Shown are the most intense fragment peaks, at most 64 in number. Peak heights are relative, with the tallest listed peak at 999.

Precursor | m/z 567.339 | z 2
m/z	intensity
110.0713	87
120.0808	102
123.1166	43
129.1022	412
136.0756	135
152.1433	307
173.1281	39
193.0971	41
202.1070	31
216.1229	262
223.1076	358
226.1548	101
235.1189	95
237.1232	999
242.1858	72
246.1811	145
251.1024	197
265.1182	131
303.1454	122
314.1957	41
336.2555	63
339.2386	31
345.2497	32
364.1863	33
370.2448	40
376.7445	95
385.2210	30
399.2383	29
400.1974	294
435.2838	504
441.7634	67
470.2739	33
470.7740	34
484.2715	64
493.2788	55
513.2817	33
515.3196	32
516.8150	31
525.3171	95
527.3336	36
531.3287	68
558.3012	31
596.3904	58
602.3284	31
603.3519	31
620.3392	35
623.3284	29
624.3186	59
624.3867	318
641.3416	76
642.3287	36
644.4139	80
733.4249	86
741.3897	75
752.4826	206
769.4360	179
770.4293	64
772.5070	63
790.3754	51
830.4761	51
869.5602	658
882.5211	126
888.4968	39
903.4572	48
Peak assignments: immonium Y (136.0756); a2 (237.1232); y2 (246.1811); b2 (265.1182); y5-NH3^2 (314.1957); int(PKI) (339.2386); y3 (345.2497); int(IWV) (399.2383); y7^2 (435.2838); y8^2 (516.8150); int(PKIW) (525.3171); int(KIWV) (527.3336); y4 (531.3287); b5 (603.3519); int(PKIWV) (624.3867); y5 (644.4139); int(PKIWVK) (752.4826); y6 (772.5070); y7 (869.5602); b7 (888.4968)
What it could be:
1. TYPKIWVKV (prob. 0.99)
Chemical formula: C57H88N12O12
Theoretical neutral mass: 1132.6645 Da
Explained intensity: 47%
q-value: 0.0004
Protein: Complement factor B (CFB, P00751)
Organism: Homo sapiens
Measured neutral mass: 1132.663 Da

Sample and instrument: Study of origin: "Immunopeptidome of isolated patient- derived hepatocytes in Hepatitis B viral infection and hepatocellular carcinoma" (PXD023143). The sample was sourced from Homo sapiens. The peptides were measured without protease digestion. Instrument = Orbitrap Fusion Lumos; fragmentation = HCD.